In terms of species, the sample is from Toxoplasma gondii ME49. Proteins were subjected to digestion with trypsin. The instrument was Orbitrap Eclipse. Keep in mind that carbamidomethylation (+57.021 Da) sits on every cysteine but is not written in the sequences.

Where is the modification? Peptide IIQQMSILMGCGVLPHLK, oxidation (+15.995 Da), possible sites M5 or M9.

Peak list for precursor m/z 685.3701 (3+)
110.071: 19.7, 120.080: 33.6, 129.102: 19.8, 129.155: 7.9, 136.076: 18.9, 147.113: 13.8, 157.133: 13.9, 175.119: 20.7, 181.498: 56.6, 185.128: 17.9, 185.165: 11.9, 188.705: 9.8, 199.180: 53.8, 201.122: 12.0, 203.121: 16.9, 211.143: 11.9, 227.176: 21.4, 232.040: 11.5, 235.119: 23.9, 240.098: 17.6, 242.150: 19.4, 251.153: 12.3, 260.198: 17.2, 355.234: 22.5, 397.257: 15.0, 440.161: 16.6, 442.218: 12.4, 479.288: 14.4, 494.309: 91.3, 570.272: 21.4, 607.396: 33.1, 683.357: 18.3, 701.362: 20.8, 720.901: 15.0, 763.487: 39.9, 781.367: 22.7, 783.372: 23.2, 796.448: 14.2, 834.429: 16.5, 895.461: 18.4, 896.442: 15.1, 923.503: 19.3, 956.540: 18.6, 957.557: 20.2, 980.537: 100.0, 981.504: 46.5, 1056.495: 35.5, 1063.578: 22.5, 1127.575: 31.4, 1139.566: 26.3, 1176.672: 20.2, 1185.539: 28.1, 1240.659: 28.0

IIQQMSILM[Oxidation]GCGVLPHLK, modified at M9. The modification must be on M9, not on M5, to fit b6 at 701.362, y10 at 1127.575 and y11 at 1240.659.

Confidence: 0.99
Fragment assignments:
| m/z | ion |
|---|---|
| 110.071 | imm(H) |
| 129.102 | y1-H2O |
| 147.113 | y1 |
| 199.180 | a2 |
| 201.122 | int. SI |
| 211.143 | int. LP |
| 227.176 | b2 |
| 235.119 | int. PH |
| 242.150 | int. IQ |
| 251.153 | int. HL |
| 260.198 | y2 |
| 355.234 | b3 |
| 397.257 | y3 |
| 494.309 | y4 |
| 607.396 | y5 |
| 683.357 | b6-H2O |
| 701.362 | b6 |
| 720.901 | y13++ |
| 763.487 | y7 |
| 796.448 | b7-H2O |
| 980.537 | y9 |
| 1063.578 | y10-CH4SO |
| 1127.575 | y10 |
| 1240.659 | y11 |